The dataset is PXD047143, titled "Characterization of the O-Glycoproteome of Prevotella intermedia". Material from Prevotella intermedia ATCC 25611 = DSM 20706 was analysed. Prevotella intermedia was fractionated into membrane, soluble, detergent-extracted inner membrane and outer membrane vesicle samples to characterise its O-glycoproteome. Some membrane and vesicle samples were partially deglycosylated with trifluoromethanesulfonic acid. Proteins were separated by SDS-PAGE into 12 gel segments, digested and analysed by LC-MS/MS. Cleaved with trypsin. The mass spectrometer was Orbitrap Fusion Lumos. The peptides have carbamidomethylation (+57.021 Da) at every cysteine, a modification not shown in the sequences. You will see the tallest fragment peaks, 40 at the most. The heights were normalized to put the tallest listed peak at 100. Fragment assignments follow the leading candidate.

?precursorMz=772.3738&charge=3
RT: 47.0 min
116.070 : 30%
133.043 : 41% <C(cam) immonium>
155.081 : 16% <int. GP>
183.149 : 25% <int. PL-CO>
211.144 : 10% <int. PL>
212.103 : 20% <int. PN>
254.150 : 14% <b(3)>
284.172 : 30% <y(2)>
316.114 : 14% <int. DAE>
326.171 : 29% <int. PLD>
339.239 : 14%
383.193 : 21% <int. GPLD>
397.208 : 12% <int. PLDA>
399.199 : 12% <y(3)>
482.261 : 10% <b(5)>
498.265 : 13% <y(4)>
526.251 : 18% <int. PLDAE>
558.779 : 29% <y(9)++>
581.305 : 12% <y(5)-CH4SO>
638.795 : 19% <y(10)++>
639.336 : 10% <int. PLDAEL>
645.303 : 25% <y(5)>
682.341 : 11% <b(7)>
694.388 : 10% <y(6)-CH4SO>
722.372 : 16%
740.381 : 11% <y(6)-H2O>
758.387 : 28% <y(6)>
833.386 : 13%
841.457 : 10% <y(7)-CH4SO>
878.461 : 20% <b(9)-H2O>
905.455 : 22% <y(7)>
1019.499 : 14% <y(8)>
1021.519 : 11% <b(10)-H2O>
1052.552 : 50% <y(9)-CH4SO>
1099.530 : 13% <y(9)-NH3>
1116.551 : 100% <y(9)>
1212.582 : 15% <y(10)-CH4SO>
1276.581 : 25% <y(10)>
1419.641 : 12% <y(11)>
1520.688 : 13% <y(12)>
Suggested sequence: VGPLDAELTE[Methyl]CPNFLM[Oxidation]VDHK, 90%
Modified residues: methylation on E10 and oxidation on M16
Formula: C101H159N25O33S2
Precursor error: +1.0 ppm
Share of listed intensity explained: 91%
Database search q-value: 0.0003